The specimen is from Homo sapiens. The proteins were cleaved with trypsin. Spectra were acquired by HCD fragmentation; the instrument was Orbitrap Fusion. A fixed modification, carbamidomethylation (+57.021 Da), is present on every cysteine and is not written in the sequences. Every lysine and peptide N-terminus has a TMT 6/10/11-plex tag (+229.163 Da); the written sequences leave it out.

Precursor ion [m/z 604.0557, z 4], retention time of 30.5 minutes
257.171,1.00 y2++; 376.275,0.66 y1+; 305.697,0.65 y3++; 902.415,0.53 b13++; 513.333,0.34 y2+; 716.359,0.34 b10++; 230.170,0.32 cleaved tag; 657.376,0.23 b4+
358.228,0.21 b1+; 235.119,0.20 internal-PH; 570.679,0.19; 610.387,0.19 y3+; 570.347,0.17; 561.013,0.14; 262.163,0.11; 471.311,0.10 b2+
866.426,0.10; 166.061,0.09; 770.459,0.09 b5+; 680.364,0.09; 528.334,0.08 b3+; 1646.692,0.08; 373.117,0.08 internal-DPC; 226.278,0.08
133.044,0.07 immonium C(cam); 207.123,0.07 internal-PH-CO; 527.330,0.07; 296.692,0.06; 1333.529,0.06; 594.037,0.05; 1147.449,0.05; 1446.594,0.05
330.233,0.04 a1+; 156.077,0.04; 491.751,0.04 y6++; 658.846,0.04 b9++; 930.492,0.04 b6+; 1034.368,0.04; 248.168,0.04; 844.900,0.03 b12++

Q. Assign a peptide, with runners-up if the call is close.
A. QLGELCTERDPCDPHK
Estimated probability: 99%

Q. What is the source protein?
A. CCN family member 2 (CCN2, P29279), residues 63 to 78.

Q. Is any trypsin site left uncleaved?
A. The peptide has 1, after R9.

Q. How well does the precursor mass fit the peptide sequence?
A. The mass error is +0.2 ppm, as the calculated m/z is 604.0556.